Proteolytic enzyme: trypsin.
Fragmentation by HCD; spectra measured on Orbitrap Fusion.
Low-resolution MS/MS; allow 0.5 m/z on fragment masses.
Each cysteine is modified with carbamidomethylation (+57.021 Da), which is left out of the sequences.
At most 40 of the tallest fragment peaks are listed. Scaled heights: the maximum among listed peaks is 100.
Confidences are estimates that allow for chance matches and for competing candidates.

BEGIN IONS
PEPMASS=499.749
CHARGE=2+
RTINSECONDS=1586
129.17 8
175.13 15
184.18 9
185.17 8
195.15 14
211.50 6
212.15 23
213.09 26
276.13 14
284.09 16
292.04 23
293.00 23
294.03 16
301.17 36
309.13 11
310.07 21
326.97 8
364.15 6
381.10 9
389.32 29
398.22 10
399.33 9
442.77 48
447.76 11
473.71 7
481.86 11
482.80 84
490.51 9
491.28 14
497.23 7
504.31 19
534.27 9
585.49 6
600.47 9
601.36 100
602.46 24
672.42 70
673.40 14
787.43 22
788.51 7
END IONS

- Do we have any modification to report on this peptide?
  Modifications to report: none.

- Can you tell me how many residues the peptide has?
  Residues: 9.

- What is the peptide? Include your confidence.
  NPDAPDITR [high]

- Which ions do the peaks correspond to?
  175.13: y1, 276.13: y2, 389.32: y3, 504.31: y4, 601.36: y5, 301.17: y5++, 672.42: y6, 787.43: y7, 442.77: y8++, 212.15: b2, 398.22: b4, 195.15: b2-NH3, 309.13: b3-H2O, 310.07: b3-NH3, 381.10: b4-NH3, 184.18: a2, 602.46: y5 13C, 673.40: y6 13C, 788.51: y7 13C